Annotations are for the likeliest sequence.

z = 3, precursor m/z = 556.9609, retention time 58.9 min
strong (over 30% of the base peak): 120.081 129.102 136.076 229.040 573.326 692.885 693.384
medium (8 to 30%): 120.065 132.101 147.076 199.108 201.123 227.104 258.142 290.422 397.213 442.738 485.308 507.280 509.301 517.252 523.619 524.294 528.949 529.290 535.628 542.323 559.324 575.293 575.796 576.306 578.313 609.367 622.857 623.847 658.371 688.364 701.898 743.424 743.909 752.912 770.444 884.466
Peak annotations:
- 120.065: y1 +T
- 485.308: b5
- 542.323: b6 +G
- 509.301: b10++
- 573.326: b11++ +Q
- 622.857: b12++ +V
- 658.371: b13++ +A
- 701.898: b14++ +S
- 199.108: b2-NH3
- 692.885: b14-H2O++
- 693.384: b14-NH3++
- 535.628: p-CH4SO+++
- 258.142: int SLG
- 120.081: F immonium
Suggested sequence: KSLGVGFATRQVASM[Oxidation]T (prob. 99%)
Molecular formula: C71H121N21O23S; Calculated mass: 1667.8665 Da; Explained intensity: 38%; Bonds covered: 8 of 15; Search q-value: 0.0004; Source protein: Fatty acid-binding protein, heart (FABP3, P05413); Protein positions: 22-37; Species: Homo sapiens; Measured neutral mass: 1667.861 Da; Order taken from the database: K1-V5, F7-R10

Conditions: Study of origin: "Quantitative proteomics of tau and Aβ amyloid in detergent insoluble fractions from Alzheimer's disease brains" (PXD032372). The biological source of the sample is Homo sapiens. Peptides were produced with Lys-N as the protease. Setup: Orbitrap Eclipse, HCD.